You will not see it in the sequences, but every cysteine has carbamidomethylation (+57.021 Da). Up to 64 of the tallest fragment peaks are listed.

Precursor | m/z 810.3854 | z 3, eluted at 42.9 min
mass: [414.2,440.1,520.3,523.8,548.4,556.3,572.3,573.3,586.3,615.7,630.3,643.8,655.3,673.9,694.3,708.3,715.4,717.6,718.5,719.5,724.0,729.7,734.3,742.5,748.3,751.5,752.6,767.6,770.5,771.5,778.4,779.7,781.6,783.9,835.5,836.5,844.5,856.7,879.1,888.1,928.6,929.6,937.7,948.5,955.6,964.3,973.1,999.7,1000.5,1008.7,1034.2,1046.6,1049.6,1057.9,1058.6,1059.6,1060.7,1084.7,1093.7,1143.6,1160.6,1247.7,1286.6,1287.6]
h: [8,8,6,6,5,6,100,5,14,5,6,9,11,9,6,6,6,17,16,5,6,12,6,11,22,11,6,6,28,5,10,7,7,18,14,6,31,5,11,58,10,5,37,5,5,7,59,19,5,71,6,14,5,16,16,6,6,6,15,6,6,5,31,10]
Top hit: DGAAVAAVSADRDSPPCAGLNATSR 99%
Formula: C97H161N33O38S
Precursor mass error: -2.4 ppm
Bond coverage: 13 of 24
Measured neutral mass: 2428.134 Da
Stretches of unproven order: D1-A3, A10-D11, R12-S14, P16-A18, G19-L20, N21-A22, T23-R25
Explained peaks:
y5	548.4
y7	718.5
y10	1046.6
y10^2+	523.8
y11	1143.6
y11^2+	572.3
y14^2+	751.5
y16^2+	844.5
y17^2+	888.1
y18^2+	937.7
y19^2+	973.1
y20^2+	1008.7
y21^2+	1057.9
y22^2+	1093.7
y22^3+	729.7
b5	414.2
b7	556.3
b8	655.3
b9	742.5
b14	1286.6
b14^2+	643.8
b22^2+	1034.2
y16-18^2+	835.5
y17-18^2+	879.1
y20-18^2+	999.7
b11 or y18-18^2+	928.6
y7 isotope	719.5
b14 isotope	1287.6

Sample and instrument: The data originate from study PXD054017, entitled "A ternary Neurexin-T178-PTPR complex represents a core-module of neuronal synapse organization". Species listed for the study: Mus musculus and Rattus norvegicus. The sample: material: brain membrane fraction; treatment: affinity purification with anti-NXPH3; method: Orbitrap Elite, CID top10. Protease used: trypsin. Acquired with CID fragmentation. Fragment m/z values are accurate only to about 0.5.